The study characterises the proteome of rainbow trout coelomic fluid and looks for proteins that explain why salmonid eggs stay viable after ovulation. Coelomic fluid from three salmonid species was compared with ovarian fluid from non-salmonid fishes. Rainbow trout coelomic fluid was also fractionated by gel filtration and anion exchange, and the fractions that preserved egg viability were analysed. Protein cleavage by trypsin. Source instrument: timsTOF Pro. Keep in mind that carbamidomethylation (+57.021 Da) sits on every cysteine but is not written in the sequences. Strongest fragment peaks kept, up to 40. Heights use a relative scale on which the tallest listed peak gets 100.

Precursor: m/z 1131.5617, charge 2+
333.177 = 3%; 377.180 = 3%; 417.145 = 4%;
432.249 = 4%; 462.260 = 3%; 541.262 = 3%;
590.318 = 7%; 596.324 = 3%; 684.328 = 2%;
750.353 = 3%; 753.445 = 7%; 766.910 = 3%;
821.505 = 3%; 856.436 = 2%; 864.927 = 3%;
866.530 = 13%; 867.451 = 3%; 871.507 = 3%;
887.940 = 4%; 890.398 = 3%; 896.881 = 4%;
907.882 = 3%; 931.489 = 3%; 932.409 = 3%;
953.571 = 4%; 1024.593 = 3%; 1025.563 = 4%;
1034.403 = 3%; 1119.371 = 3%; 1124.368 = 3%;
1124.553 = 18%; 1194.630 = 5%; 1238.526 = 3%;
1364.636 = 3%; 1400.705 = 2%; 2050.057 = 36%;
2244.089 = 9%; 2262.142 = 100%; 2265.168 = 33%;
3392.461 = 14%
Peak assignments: 432.249 is y4 | 590.318 is y6 | 753.445 is b7 | 866.530 is b8 | 953.571 is b9 | 1024.593 is b10 | 1238.526 is y11
Ranking:
#1 ALLDVLQLSANM[+15.9949]EEEGTGISR (probable, 90%)
PTMs: oxidation on M12
Molecular formula: C94H160N26O36S
Error: -5.3 ppm
Intensity explained: 12%
Cleavages seen: 6 of 20
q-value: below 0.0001
Protein match: Alpha-2-macroglobulin-like (LOC116039002, A0A8C9XDN2)
Residues: 314-334